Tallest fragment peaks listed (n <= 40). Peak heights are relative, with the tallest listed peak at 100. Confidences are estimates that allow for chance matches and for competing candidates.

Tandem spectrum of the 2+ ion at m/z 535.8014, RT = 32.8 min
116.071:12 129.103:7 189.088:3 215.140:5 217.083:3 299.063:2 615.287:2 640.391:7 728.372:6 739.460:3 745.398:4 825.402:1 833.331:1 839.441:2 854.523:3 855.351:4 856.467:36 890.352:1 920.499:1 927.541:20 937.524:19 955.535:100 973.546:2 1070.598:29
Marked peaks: 116.071 -> y1; 215.140 -> y2; 854.523 -> y7; 217.083 -> b2; 615.287 -> b5; 728.372 -> b6; 856.467 -> b7; 955.535 -> b8; 839.441 -> b7-NH3; 937.524 -> b8-H2O; 189.088 -> a2; 927.541 -> a8; 1070.598 -> prec
Proposed sequence: SENQRLKVP - 0.99
Formula: C45H79N15O15
Calculated monoisotopic mass: 1069.5880 Da
Precursor error: +0.2 ppm
Protein match: Cyclic AMP-dependent transcription factor ATF-6 alpha (ATF6, P18850)
Protein positions: 364-372
Protein's organism: Homo sapiens
Neutral mass: 1069.588 Da

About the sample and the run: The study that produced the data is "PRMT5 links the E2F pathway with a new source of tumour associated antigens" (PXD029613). Derived from Homo sapiens. Recorded for this sample: strain: HCT116; material: colon cancer cells. The analysis was done without digesting the sample with a protease. Mass spectrometer used: Orbitrap Fusion Lumos.